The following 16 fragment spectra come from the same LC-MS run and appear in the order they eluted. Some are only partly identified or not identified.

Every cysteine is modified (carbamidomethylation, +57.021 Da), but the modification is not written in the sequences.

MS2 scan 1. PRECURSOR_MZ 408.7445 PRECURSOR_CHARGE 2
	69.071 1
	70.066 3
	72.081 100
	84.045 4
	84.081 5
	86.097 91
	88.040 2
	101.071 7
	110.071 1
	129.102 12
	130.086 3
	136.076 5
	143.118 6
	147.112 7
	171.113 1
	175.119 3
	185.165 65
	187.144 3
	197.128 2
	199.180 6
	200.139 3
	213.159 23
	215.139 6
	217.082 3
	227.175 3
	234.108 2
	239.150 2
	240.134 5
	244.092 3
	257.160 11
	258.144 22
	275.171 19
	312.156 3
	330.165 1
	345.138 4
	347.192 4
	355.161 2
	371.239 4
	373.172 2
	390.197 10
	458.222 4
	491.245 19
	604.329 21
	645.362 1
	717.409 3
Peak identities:
- 72.081: immonium V
- 86.097: immonium L/I
- 185.165: a2
- 213.159: b2
- 258.144: y2-NH3
- 604.329: y5
- 491.245: y4
- 275.171: y2
- 129.102: y1-H2O
- 257.160: y2-H2O
- 390.197: y3
- 101.071: immonium Q
- 147.112: y1
- 215.139: int IT
- 199.180: int LI-CO
- 84.081: immonium K-NH3
- 345.138: int TDQ
- 458.222: int ITDQ
- 84.045: immonium Q-NH3
- 227.175: int LI
- 244.092: int DQ
- 217.082: int TD
- 312.156: int ITD-H2O
- 130.086: y1-NH3
- 717.409: y6
- 187.144: int IT-CO
- 373.172: y3-NH3
- 197.128: int IT-H2O
- 88.040: immonium D
- 330.165: int ITD
Call: VLITDQK
Conf.: near certain
Competing matches: none
Mods: none
Matched intensity: 91%
Order taken from the database: none

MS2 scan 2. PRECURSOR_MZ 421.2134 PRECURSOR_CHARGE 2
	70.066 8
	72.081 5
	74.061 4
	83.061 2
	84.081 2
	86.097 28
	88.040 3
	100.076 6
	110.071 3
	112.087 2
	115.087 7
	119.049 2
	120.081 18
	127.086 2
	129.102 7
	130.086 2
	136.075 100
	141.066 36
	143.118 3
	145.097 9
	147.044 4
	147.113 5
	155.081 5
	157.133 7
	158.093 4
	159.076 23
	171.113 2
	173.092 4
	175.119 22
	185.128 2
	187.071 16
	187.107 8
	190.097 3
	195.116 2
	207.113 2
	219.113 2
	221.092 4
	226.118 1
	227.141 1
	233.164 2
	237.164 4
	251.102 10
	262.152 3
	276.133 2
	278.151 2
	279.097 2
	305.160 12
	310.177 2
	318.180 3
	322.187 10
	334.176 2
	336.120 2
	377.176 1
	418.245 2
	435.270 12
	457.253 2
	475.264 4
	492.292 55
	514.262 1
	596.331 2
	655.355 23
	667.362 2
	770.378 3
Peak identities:
- 136.075: immonium Y
- 492.292: y4
- 86.097: immonium L/I
- 159.076: a2
- 655.355: y5
- 175.119: y1
- 120.081: immonium F
- 187.071: b2
- 305.160: y2-NH3
- 435.270: y3
- 251.102: int DY-CO
- 322.187: y2
- 221.092: int YG
- 158.093: y1-NH3
- 475.264: y4-NH3
- 143.118: int GL-CO
- 318.180: int GLF
- 88.040: immonium D
- 770.378: y6
- 336.120: int DYG
- 334.176: int YGL
- 171.113: int GL
- 112.087: immonium R-NH3
- 279.097: int DY
- 418.245: y3-NH3
Call: ADYGLFR
Conf.: near certain
Competing matches: none
Mods: none
Matched intensity: 69%
Order taken from the database: none

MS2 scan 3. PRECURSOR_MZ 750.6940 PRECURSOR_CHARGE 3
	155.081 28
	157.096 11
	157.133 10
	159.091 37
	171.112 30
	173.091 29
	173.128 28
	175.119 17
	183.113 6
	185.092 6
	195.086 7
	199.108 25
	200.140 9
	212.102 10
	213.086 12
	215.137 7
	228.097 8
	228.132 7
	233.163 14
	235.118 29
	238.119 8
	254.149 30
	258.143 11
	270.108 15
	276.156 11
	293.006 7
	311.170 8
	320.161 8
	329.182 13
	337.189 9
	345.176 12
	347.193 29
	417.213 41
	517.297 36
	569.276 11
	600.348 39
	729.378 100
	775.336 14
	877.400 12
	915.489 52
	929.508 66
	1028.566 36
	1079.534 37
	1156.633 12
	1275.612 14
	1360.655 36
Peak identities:
- 729.378: y7
- 159.091: immonium W
- 517.297: y5
- 254.149: b3-H2O
- 347.193: y3
- 173.091: b2
- 155.081: b2-H2O
- 270.108: int GPD
- 1275.612: y12
- 329.182: b4
- 258.143: y2-H2O
- 276.156: y2
- 311.170: b4-H2O
Call: ATVGPDEPHAASTTWPDGLAEK
Conf.: toss-up
Competing matches: ATVGPDEPHAASTTWPDGIAEK [toss-up]

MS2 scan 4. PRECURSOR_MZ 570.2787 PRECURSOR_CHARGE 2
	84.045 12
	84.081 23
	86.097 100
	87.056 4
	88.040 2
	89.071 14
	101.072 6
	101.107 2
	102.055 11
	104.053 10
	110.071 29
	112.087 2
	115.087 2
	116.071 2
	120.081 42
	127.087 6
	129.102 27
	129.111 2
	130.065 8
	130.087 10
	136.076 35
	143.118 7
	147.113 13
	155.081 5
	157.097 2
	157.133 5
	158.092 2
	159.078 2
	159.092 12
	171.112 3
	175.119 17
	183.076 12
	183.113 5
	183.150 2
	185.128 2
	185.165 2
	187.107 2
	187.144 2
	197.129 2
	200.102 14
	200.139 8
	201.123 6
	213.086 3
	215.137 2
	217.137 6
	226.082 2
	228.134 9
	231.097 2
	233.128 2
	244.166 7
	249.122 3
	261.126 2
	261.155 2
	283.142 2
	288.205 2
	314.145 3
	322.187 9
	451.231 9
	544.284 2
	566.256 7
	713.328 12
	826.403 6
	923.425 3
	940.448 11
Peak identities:
- 86.097: immonium L/I
- 120.081: immonium F
- 175.119: y1
- 200.102: b2
- 713.328: y5
- 84.045: immonium E-H2O
- 183.076: b2-NH3
- 940.448: y7
- 102.055: immonium E
- 228.134: int NL
- 451.231: y3
- 322.187: y2
- 200.139: int NL-CO
- 566.256: y4
- 101.072: immonium Q
- 826.403: y6
- 87.056: immonium N
- 923.425: y7-NH3
- 314.145: b3
- 158.092: y1-NH3
- 88.040: immonium D
- 112.087: immonium R-NH3
Call: AQNLFDEFR
Conf.: near certain
Competing matches: none
Mods: none
Matched intensity: 52%
Order taken from the database: A1-Q2

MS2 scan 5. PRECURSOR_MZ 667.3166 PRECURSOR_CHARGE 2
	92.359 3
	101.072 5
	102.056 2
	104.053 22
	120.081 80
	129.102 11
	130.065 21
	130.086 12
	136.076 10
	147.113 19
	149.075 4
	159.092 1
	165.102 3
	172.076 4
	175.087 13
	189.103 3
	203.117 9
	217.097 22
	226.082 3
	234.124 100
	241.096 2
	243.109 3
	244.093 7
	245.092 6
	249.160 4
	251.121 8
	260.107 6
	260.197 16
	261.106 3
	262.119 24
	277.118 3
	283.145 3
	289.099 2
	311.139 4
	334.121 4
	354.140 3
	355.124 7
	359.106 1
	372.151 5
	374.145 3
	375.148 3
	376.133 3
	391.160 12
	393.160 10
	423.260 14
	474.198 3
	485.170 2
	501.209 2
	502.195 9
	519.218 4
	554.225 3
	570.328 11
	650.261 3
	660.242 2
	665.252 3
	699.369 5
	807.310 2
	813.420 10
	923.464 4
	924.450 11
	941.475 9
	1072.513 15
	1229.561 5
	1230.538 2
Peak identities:
- 234.124: a2
- 120.081: immonium F
- 262.119: b2
- 104.053: immonium M
- 147.113: y1
- 260.197: y2
- 1072.513: y8
- 423.260: y3
- 391.160: int NEF
- 130.086: y1-NH3
- 129.102: y1-H2O
- 924.450: y7-NH3
- 570.328: y4
- 393.160: b3
- 136.076: immonium Y
- 813.420: y6
- 941.475: y7
- 244.093: int NE
- 245.092: b2-NH3
- 260.107: int MQ
- 372.151: int QNE
- 101.072: immonium Q
- 699.369: y5
- 311.139: int FY
- 923.464: y7-H2O
- 519.218: int QNEF
- 554.225: int NEFY
- 375.148: b3-H2O
- 376.133: b3-NH3
- 283.145: int FY-CO
- 277.118: int EF
- 354.140: int QNE-H2O
- 226.082: int NE-H2O
- 243.109: int QN
- 102.056: immonium E
Call: NFMQNEFYLK
Conf.: near certain
Competing matches: none
Mods: none
Matched intensity: 75%
Order taken from the database: N1-F2

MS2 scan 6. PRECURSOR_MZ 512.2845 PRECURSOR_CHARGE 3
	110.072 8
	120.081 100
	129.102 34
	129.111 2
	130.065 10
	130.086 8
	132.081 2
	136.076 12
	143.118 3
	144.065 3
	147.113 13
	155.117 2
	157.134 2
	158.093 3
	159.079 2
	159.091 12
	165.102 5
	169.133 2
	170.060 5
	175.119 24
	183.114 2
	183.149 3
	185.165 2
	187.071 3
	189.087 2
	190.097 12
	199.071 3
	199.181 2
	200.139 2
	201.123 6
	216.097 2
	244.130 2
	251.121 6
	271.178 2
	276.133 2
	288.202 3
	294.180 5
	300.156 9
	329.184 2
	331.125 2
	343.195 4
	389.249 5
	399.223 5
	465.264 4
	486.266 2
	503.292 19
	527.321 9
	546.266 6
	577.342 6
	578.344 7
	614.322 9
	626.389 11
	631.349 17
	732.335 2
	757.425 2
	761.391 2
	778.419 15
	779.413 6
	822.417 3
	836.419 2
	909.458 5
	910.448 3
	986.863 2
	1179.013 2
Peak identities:
- 120.081: immonium F
- 175.119: y1
- 503.292: y4
- 631.349: y5
- 778.419: y6
- 626.389: b6
- 614.322: y5-NH3
- 527.321: b5
- 300.156: int DAL
- 389.249: y3
- 399.223: int DALV
- 909.458: y7
- 343.195: b3
- 158.093: y1-NH3
- 187.071: int DA
- 288.202: y2
- 486.266: y4-NH3
- 276.133: int FQ
- 761.391: y6-NH3
- 244.130: int KD
- 271.178: y2-NH3
- 216.097: int NT
- 757.425: b7
Call: VKDALVMFQNTLR
Conf.: near certain
Competing matches: none
Mods: none
Matched intensity: 54%
Order taken from the database: V1-D3, A4-L5

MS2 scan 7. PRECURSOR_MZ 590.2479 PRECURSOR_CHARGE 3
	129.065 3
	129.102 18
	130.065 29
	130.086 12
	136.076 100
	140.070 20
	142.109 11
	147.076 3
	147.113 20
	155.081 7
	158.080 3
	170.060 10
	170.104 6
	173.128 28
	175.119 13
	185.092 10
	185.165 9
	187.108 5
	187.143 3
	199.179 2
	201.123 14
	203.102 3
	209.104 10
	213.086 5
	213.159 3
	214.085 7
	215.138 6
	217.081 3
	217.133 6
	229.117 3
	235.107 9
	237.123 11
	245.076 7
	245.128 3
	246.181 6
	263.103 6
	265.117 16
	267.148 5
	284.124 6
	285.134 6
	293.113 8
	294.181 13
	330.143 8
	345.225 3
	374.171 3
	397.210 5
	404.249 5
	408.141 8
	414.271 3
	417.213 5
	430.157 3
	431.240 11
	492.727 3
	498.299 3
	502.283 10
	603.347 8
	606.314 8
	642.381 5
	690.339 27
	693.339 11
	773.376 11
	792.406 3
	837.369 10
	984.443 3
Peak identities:
- 136.076: immonium Y
- 690.339: y6
- 147.113: y1
- 129.102: y1-H2O
- 294.181: y2
- 130.086: y1-NH3
- 431.240: y3
- 773.376: y7-CH4SO
- 837.369: y7
- 408.141: int YED
- 213.086: b2-H2O
- 203.102: a2
- 492.727: y8 2+
- 984.443: y8
Call: ETYEDFFM(ox)GMAHFK
Conf.: near certain
Competing matches: none
Mods: oxidation on M8
Matched intensity: 39%
Order taken from the database: E1-F6, G9-A11

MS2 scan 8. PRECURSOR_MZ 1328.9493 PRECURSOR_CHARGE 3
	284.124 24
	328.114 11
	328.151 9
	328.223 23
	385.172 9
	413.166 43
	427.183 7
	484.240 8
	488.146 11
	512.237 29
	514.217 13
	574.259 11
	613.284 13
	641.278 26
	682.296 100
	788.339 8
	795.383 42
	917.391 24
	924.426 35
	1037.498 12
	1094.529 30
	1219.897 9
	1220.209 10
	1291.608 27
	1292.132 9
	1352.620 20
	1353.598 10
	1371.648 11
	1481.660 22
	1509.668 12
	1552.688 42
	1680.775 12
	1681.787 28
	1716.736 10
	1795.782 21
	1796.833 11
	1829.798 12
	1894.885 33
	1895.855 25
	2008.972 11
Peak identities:
- 682.296: y5
- 413.166: int PEGE
- 795.383: y6
- 1552.688: y13
- 924.426: y7
- 1894.885: y16
- 1094.529: y9
- 512.237: int PEGEV
- 641.278: int PEGEVE
- 284.124: y4-H2O 2+
- 328.223: b3
- 1481.660: y12
- 1352.620: y11
- 1680.775: y14
- 1037.498: y8
- 328.114: int PDD
- 488.146: int CPDD
- 328.151: int TPE
- 385.172: int TPEG
- 427.183: int PDDV
Call: LITPEGEVEFECPDDVFIVDKAEEEGIELPYSCR
Conf.: very likely
Competing matches: none
Mods: only the fixed ones
Matched intensity: 66%
Order taken from the database: L1-T3, P4-I18, V19-D20, P30-R34

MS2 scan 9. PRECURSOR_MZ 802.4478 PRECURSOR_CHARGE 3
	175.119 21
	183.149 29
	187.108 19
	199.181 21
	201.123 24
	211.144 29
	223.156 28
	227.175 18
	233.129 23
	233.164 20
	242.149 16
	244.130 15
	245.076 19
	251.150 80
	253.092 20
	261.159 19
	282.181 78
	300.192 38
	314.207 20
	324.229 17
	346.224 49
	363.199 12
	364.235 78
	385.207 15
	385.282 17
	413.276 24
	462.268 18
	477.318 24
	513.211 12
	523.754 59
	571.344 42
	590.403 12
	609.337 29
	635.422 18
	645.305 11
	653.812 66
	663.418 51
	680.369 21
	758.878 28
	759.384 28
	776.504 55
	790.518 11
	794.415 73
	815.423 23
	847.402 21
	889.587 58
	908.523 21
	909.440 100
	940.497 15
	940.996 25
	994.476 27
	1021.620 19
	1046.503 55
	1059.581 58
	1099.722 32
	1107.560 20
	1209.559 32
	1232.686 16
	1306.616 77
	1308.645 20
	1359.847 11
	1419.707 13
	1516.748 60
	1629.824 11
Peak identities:
- 909.440: y8
- 251.150: int LH
- 282.181: b3-H2O
- 364.235: int LLH
- 1306.616: y11
- 794.415: y7
- 653.812: y11 2+
- 1516.748: y13
- 523.754: y9 2+
- 889.587: b8
- 1046.503: y9
- 776.504: b7
- 663.418: b6
- 300.192: b3
- 1209.559: y10
- 1099.722: b10
- 183.149: int LP-CO
- 609.337: y5
- 211.144: int LP
- 223.156: int LH-CO
- 759.384: y13 2+ isotope
- 758.878: y13 2+
- 940.996: y16 2+ isotope
- 477.318: int LLLH
- 201.123: int SL
- 413.276: b4
- 815.423: y14 2+
- 199.181: int LL-CO
- 680.369: y6
- 175.119: y1
- 253.092: int HD
- 314.207: int SLL
- 187.108: b2
- 635.422: a6
- 227.175: int LL
- 462.268: y4
- 385.282: a4
- 324.229: int LLP
- 940.497: y16 2+
- 1419.707: y12
- 513.211: int PYHD
- 363.199: y3
- 1629.824: y14
- 1359.847: b12
- 645.305: y11-NH3 2+
Call: VSLLLHLLPLPYHDNAFVTSR
Conf.: near certain
Competing matches: none
Mods: none
Matched intensity: 78%
Order taken from the database: V1-S2, T19-S20

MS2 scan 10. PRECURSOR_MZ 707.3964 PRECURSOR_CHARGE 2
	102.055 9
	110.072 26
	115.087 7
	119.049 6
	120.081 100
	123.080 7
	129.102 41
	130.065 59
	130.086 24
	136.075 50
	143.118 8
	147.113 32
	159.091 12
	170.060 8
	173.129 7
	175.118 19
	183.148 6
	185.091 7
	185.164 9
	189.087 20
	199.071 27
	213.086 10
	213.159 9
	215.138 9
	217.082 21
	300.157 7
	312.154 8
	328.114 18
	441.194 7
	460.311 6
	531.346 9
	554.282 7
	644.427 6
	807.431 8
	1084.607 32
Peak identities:
- 129.102: y1-H2O
- 1084.607: y10
- 147.113: y1
- 199.071: b2-H2O
- 130.086: y1-NH3
- 217.082: b2
- 189.087: a2
- 328.114: int PDD
- 531.346: y5
- 312.154: b3-H2O
- 441.194: int LPDD
- 554.282: int PDDLL
- 644.427: y6
- 460.311: y4
Call: DTLPDDLLATVLK
Conf.: near certain
Competing matches: none
Mods: none
Matched intensity: 40%
Order taken from the database: D1-T2, P4-L7, T10-L12

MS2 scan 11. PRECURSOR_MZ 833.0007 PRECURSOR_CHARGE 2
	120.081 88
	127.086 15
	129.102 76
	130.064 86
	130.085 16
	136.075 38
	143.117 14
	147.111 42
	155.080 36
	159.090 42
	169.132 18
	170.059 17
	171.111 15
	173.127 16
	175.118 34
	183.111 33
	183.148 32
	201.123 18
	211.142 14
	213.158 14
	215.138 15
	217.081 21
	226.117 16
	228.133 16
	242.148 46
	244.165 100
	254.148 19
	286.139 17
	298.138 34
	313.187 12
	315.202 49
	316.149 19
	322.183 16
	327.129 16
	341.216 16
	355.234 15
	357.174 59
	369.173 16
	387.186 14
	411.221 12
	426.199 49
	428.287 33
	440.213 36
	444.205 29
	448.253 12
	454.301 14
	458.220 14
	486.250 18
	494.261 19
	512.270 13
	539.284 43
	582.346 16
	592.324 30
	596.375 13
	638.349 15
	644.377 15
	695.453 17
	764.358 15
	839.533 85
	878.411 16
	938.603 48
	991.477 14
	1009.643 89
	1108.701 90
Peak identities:
- 244.165: y2
- 1108.701: y11
- 1009.643: y10
- 839.533: y8
- 129.102: y1-H2O
- 357.174: b4
- 315.202: y3
- 938.603: y9
- 242.148: b3
- 539.284: b6-H2O
- 147.111: y1
- 440.213: b5-H2O
- 298.138: int DTV-H2O
- 428.287: y4
- 316.149: int DTV
- 286.139: int GID
- 341.216: int AVGL
- 228.133: int AVG
- 130.085: y1-NH3
- 355.234: int LLQ
- 638.349: b7-H2O
- 458.220: b5
- 387.186: int GIDT
- 313.187: int QLA
Call: AGIDTVVAVGLLQLAPK
Conf.: near certain
Competing matches: none
Mods: none
Matched intensity: 51%
Order taken from the database: A1-I3, G10-Q13

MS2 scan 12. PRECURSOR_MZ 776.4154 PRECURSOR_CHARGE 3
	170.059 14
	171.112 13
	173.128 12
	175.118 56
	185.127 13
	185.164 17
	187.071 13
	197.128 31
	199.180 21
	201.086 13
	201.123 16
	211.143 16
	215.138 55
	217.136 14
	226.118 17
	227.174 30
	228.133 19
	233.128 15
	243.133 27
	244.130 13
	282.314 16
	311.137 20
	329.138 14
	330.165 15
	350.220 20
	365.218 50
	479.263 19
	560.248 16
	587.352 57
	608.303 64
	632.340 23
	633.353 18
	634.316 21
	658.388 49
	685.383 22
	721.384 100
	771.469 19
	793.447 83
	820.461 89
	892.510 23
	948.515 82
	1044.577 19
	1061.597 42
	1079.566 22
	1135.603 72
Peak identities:
- 721.384: b6
- 820.461: b7
- 793.447: y7
- 948.515: b8
- 1135.603: y11
- 608.303: b5
- 215.138: int EL-CO
- 365.218: y3
- 1061.597: b9
- 243.133: int EL
- 892.510: y8
- 350.220: b3
- 1044.577: b9-NH3
- 479.263: b4
- 228.133: int VQ
- 185.164: a2
- 201.123: y2-NH3
- 330.165: int SEL
- 187.071: int GE
Call: IVHEELVQLMGGEVSELVFAK
Conf.: near certain
Competing matches: none
Mods: none
Matched intensity: 59%
Order taken from the database: I1-H3, G11-E13, S15-V18, F19-K21

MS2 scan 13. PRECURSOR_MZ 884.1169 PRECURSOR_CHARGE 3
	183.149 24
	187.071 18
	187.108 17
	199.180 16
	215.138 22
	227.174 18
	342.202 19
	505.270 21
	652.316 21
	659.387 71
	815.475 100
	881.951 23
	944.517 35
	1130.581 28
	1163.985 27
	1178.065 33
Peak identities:
- 815.475: y9
- 659.387: y7
- 944.517: y10
- 1130.581: y11
- 215.138: int IT
- 505.270: b4
- 342.202: b3
- 187.071: int EG
- 227.174: b2
- 199.180: a2
Call: LIDYITSGPVVCMAWEGVGVVASAR
Conf.: very likely
Competing matches: none
Mods: only the fixed ones
Matched intensity: 71%
Order taken from the database: I5-A14, G17-V18, G19-R25

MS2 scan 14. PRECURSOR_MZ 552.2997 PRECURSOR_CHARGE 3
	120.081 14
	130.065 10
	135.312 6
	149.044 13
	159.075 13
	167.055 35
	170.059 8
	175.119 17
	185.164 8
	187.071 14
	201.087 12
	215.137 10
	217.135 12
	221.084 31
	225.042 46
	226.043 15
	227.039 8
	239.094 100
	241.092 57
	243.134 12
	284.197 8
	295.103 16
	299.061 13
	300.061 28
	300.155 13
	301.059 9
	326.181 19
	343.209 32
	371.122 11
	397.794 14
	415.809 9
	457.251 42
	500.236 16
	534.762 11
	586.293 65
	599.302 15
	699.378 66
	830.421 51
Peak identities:
- 699.378: y6
- 586.293: y5
- 830.421: y7
- 457.251: y4
- 343.209: y3
- 326.181: y3-NH3
- 175.119: y1
- 500.236: b5
- 599.302: b6
- 187.071: b2
- 300.155: b3
- 159.075: a2
- 201.087: int EA
- 243.134: int IE
- 215.137: int IE-CO
- 284.197: int AVL
Call: DAIEAVLLMIENPAR
Conf.: near certain
Competing matches: none
Mods: none
Matched intensity: 46%
Order taken from the database: D1-A2, E4-A5, P13-A14

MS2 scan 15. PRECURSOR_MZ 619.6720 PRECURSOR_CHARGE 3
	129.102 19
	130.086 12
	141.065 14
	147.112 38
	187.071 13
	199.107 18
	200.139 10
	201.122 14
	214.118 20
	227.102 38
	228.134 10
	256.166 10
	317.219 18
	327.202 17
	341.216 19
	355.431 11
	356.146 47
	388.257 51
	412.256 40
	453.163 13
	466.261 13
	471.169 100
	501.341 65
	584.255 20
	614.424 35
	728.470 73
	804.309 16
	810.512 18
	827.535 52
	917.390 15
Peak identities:
- 728.470: y7
- 501.341: y5
- 827.535: y8
- 388.257: y4
- 356.146: int PEE
- 412.256: int NLLA
- 227.102: int PE
- 147.112: y1
- 614.424: y6
- 214.118: int VN
- 584.255: int PEEDL
- 341.216: int NLL
- 129.102: y1-H2O
- 317.219: y3
- 199.107: int PE-CO
- 810.512: y8-NH3
- 327.202: int LVN
- 804.309: b7
- 917.390: b8
- 187.071: b2
- 130.086: y1-NH3
- 256.166: int LAA
- 228.134: int NL
- 200.139: int NL-CO
Call: ADFPEEDLLVNLLAAVK
Conf.: near certain
Competing matches: none
Mods: none
Matched intensity: 80%
Order taken from the database: A1-D2, F3-D7, A15-V16

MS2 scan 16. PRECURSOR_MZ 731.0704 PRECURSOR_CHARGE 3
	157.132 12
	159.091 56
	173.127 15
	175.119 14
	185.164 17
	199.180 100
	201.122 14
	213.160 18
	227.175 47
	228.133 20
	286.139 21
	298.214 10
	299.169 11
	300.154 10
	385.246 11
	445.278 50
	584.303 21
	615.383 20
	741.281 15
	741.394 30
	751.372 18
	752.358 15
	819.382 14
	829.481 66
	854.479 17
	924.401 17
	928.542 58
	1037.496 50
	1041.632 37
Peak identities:
- 199.180: a2
- 829.481: y8
- 928.542: y9
- 445.278: y4
- 1037.496: b10
- 227.175: b2
- 1041.632: y10
- 286.139: int VDA
- 228.133: int VQ
- 615.383: y6
- 213.160: int LV
- 185.164: int LV-CO
- 819.382: b8
- 298.214: b3
Call: LIAGDSDFFAILVVDAVQAVK
Conf.: very likely
Competing matches: none
Mods: none
Matched intensity: 66%
Order taken from the database: G4-F8, F9-A10, V14-D15, A16-V17, Q18-K21

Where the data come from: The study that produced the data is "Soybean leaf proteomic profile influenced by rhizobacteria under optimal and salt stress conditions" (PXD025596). Species of origin: Glycine max. Leaf protein extracted with a plant total protein kit after methanol/acetone washes, tryptic digestion, shotgun LC-MS/MS on Orbitrap, Mascot search against soybean RefSeq. Sample conditions: material: leaf; setting: growth chamber, vermiculite; time: 28 days after planting. Enzyme: trypsin. Run on Q Exactive HF.